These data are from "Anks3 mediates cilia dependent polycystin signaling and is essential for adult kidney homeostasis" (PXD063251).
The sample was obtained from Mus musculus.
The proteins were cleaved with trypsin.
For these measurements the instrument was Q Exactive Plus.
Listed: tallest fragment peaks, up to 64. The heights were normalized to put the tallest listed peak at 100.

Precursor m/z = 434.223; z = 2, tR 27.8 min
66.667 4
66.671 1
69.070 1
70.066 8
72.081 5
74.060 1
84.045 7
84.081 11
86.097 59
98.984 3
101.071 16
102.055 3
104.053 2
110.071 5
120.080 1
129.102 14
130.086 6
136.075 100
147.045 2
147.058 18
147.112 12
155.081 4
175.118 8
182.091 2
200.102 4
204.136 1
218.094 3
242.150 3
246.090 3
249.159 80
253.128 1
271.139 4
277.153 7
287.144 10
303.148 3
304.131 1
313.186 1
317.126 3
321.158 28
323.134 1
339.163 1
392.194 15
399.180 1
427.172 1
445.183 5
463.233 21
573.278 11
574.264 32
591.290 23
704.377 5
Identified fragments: 84.045 (Imm-Q-NH3); 84.081 (Imm-K-NH3); 86.097 (Imm-L/I); 101.071 (Imm-Q); 129.102 (y1-H2O); 130.086 (y1-NH3); 136.075 (Imm-Y); 147.112 (y1); 200.102 (internal QA); 218.094 (internal AC(pam)-CO); 242.150 (internal IQ); 246.090 (internal AC(pam)); 249.159 (a2); 271.139 (internal QAA); 277.153 (b2); 303.148 (y2-H2O); 304.131 (y2-NH3); 313.186 (internal IQA); 317.126 (internal AAC(pam)); 321.158 (y2); 392.194 (y3); 445.183 (internal QAAC(pam)); 463.233 (y4); 574.264 (y5-NH3); 591.290 (y5); 704.377 (y6)
Assignment: YIQAAC(pam)K
Certainty: probable
Chemical formula: C38H62N10O11S
Matched intensity: 83%
Precursor neutral mass: 866.431 Da